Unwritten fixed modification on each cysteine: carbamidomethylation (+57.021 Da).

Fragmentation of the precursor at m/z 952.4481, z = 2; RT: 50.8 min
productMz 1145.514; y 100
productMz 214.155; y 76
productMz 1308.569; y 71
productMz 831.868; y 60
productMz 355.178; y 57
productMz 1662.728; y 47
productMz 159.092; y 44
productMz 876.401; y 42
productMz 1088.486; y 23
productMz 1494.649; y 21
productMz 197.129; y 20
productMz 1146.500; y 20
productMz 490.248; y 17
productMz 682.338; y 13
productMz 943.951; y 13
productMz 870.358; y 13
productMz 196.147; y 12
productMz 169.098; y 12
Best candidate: QIPAWYGPDGHCFVEK, 90%
Mods: only the fixed ones; Formula: C88H122N22O24S; Calculated mass: 1902.8723 Da; Error: +4.9 ppm; Intensity explained: 84%; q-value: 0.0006; Protein: Valine--tRNA ligase (valS, Q57DG5); Location: 438-453
Matched peaks:
m/z 1145.514: y10
m/z 214.155: a2
m/z 1308.569: y11
m/z 831.868: y14^2
m/z 355.178: int. PAW
m/z 1662.728: y14
m/z 159.092: immonium W
m/z 876.401: y7
m/z 1088.486: y9
m/z 1494.649: y12
m/z 169.098: int. PA

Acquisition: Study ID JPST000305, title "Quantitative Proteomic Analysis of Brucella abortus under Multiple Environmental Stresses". Sample origin: Brucella abortus. Sample conditions: strain: 104-M; material: cells. The protease here was trypsin. Acquisition was done on Q Exactive.